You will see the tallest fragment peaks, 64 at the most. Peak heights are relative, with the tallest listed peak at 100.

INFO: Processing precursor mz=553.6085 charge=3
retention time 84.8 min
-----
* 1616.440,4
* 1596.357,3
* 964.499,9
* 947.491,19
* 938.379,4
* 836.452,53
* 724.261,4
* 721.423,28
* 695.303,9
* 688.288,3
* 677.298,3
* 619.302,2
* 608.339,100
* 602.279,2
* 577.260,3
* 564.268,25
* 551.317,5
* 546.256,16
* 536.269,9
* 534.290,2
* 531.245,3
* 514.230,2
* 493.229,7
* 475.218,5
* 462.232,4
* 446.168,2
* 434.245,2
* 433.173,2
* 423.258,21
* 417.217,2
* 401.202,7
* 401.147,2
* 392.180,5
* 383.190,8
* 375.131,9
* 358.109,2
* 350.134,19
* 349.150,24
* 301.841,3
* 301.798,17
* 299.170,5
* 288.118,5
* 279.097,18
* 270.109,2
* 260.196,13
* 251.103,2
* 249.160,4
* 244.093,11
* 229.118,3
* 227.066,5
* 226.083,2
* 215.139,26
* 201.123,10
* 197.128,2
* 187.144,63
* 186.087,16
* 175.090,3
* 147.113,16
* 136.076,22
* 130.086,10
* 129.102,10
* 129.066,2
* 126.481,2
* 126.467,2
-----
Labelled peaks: y1 +K (147.113); y2 +L (260.196); y3 +Y (423.258); y4 +Q (551.317); y5 +G (608.339); y6 +I (721.423); y7 +D (836.452); b2 +TL (215.139); b4 +YD (493.229); b5 +A (564.268); b6 +M (695.303); y1-H2O (129.102); y1-NH3 (130.086); y4-NH3 (534.290); y8-NH3 (947.491); b2-H2O (197.128); b4-H2O (475.218); b5-H2O (546.256); b6-H2O (677.298); a2 (187.144); a5 (536.269); int. GQ (186.087); int. DI-CO (201.123); int. DI (229.118); int. QD (244.093); int. YD-CO (251.103); int. YD (279.097); int. IGQ (299.170); int. GQY (349.150); int. YDA (350.134); int. MQD (375.131); int. LYD (392.180); int. DAMQ (446.168); int. IGQY (462.232); Y immonium (136.076)
Assignment: TLYDAMQDIGQYLK
Match confidence: almost certain
Modifications: none
Chemical formula: C74H115N17O24S
Monoisotopic mass: 1657.8022 Da
Precursor mass error: +0.9 ppm
Bonds covered: 11 of 13
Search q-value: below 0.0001
From protein: TUG ubiquitin-like domain-containing protein (SMACR_04581, A0A8S9A758)
Location: 183-196
Species: Sordaria macrospora
Observed mass: 1657.804 Da
Order not fixed by the main ion series: T1-L2, Y3-D4

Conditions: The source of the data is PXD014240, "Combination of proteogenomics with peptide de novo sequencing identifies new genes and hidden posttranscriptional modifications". Sample from Sordaria macrospora. Sample details: strain: R19027 (wild type); genotype: wild type; genome: PRJNA391581; material: mycelium; time: 7 days; medium: BMM liquid medium; method: trypsin digestion, pH 8. Proteolytic enzyme: trypsin.